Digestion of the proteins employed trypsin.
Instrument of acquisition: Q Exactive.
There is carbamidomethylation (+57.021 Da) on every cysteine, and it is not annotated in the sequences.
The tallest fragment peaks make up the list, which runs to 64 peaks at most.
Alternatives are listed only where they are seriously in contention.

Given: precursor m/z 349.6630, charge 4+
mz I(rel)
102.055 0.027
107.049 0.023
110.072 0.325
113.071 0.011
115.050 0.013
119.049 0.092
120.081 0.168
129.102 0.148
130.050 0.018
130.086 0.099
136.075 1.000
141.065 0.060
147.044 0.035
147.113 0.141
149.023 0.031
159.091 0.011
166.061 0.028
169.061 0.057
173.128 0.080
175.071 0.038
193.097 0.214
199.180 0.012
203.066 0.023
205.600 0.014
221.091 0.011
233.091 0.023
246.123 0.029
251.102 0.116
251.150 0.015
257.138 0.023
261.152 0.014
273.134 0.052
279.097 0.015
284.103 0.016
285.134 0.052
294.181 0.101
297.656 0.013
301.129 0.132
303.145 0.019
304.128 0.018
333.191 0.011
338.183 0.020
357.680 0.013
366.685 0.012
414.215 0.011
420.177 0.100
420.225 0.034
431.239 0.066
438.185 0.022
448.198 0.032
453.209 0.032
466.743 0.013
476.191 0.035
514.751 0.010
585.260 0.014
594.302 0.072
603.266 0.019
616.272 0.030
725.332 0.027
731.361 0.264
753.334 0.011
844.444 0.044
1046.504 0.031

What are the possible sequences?
EGYDSIHYHFK
Posterior probability: 99%

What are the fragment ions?
147.113 y1 | 294.181 y2 | 431.239 y3 | 594.302 y4 | 297.656 y4 2+ | 731.361 y5 | 844.444 y6 | 1046.504 y8 | 303.145 y9 4+ | 129.102 y1-H2O | 130.086 y1-NH3 | 414.215 y3-NH3 | 514.751 y8-H2O 2+ | 169.061 b2-H2O | 102.055 a1 | 175.071 int DS-CO | 193.097 int GY-CO | 203.066 int DS | 221.091 int GY | 251.102 int YD-CO | 251.150 int IH | 257.138 int HF-CO | 273.134 int HY-CO | 279.097 int YD | 285.134 int HF | 301.129 int HY | 338.183 int SIH | 438.185 int HYH | 448.198 int YHF | 453.209 int DSIH | 110.072 H immonium | 120.081 F immonium | 136.075 Y immonium